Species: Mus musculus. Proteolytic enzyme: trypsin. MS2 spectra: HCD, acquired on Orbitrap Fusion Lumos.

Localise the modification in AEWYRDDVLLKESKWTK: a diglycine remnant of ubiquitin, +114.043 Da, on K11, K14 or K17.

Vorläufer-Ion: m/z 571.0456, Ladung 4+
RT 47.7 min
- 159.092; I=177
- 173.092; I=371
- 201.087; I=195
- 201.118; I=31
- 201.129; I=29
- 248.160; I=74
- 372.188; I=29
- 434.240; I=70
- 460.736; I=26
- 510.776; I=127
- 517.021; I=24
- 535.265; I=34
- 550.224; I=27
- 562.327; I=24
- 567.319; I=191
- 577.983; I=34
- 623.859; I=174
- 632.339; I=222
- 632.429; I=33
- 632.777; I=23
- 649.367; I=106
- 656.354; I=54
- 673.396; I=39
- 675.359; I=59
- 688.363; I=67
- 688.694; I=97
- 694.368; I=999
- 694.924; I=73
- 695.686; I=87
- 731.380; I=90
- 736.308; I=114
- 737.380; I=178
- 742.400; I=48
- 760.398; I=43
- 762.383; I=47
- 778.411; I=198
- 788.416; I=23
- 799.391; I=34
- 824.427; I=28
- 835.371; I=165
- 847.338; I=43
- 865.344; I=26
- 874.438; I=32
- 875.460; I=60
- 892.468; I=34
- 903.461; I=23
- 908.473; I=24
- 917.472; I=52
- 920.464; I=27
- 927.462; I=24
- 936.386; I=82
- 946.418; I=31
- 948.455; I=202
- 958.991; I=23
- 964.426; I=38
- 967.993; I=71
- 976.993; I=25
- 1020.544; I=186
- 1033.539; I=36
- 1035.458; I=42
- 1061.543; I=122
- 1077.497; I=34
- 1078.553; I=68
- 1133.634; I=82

Modification site K11, peptide AEWYRDDVLLK(+114.04)ESKWTK. Checked against y4 at 562.327, y5 at 649.367 and y6 at 778.411: K11 fits, no fit for K14. y2 at 248.160, y5 at 649.367 and y6 at 778.411 will fit K11 but will not fit K17.

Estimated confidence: 0.99
Identified fragments:
mz,ion
159.09,W immonium
173.09,a2
201.09,b2
248.16,y2
372.19,K(+114.04)E internal
434.24,y3
510.78,y7++
550.22,b4
562.33,y4
567.32,y8++
577.98,y13+++
623.86,y9++
632.34,y14+++
649.37,y5
673.40,y10++
694.37,y15+++
737.38,y16+++
760.40,y6-H2O
778.41,y6
788.42,y12++
936.39,b7
1020.54,y7
1035.46,b8
1133.63,y8